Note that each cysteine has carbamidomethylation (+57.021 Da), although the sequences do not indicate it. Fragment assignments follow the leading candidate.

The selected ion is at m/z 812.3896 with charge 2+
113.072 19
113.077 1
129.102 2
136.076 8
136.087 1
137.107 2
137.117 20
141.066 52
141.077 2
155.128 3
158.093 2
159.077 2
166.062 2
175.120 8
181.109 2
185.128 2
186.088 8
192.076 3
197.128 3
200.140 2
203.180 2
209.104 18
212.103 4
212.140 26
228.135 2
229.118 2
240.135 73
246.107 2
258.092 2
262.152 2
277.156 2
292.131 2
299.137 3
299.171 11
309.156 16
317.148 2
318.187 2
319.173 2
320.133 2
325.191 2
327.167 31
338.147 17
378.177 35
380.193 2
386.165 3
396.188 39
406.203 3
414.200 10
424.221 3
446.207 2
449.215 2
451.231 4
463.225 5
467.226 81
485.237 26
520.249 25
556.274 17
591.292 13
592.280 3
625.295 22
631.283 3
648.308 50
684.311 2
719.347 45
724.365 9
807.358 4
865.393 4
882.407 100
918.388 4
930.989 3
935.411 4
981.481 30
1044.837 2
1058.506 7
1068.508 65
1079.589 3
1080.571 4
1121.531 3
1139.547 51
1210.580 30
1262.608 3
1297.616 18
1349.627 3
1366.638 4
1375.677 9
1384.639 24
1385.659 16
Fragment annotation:
113.07,a1
136.08,imm Y
141.07,b1
158.09,y1-NH3
159.08,internal SA
175.12,y1
186.09,internal GAG
212.14,a2
240.14,b2
246.11,internal SSA
262.15,y2
292.13,internal YAG
299.17,a3
309.16,b3-H2O
317.15,internal SSAA
319.17,y3
327.17,b3
396.19,b4-H2O
406.20,y4
414.20,b4
463.23,y5
467.23,b5-H2O
485.24,b5
520.25,y6
556.27,b6
591.29,y7
625.30,b7-H2O
631.28,y8-NH3
648.31,y8
684.31,y16-NH3²⁺
719.35,y9
724.37,b8-H2O
882.41,y10
981.48,y11
1068.51,y12
1121.53,y13-H2O
1139.55,y13
1210.58,y14
1297.62,y15
1366.64,y16-H2O
1384.64,y16
Match: (carb)-PVSSAASVYAGAGGSGSR
Probability: 99%
Other candidates: nothing close
Chemical formula: C66H106N22O26
Calculated monoisotopic mass: 1622.7649 Da
Precursor mass error: -0.1 ppm
Matched intensity: 81%
Species: Homo sapiens
Stretches of unproven order: none

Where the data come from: The sample derives from Homo sapiens. The sample: material: cultured colon cancer cells; method: Q Exactive LC-MS/MS. The proteins had been digested by trypsin. The fragmentation method was HCD.